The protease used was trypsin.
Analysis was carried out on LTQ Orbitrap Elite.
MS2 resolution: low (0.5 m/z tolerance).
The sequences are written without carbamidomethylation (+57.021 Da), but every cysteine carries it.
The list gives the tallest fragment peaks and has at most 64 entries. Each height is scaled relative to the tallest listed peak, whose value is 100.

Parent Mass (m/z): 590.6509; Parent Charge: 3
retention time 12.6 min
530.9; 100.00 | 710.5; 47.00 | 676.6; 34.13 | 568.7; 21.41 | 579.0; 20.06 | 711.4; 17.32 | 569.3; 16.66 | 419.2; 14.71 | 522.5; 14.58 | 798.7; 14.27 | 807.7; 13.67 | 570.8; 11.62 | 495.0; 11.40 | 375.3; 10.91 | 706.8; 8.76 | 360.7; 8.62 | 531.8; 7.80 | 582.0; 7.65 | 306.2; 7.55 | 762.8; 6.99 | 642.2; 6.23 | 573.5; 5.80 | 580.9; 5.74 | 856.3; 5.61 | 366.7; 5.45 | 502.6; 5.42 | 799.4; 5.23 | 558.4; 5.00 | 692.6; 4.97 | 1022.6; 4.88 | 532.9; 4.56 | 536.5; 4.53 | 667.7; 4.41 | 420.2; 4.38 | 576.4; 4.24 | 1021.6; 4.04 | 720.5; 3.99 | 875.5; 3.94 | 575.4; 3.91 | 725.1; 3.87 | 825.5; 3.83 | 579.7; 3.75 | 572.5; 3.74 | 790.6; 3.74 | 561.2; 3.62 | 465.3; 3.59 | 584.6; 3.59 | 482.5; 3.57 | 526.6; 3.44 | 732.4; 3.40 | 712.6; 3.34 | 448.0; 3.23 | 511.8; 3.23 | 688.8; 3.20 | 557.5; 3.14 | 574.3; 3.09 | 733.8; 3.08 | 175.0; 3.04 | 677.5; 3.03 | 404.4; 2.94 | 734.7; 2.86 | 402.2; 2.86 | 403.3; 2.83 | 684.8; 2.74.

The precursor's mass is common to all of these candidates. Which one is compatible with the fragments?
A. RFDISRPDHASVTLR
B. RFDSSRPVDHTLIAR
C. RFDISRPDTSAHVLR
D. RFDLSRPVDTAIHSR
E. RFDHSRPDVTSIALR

Choice B, RFDSSRPVDHTLIAR.

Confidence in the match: high
What each peak is:
y1	175.0
b6++	375.3
b3-NH3	402.2
b3	419.2
b3 isotope	420.2
b9++	530.9
y5	573.5
b5-H2O	575.4
y12++	676.6
b12++	706.8
y6	710.5
y6 isotope	711.4
b6-NH3	732.4
b14++ or y14-H2O++	798.7
y14++	807.7
y7	825.5
y9	1021.6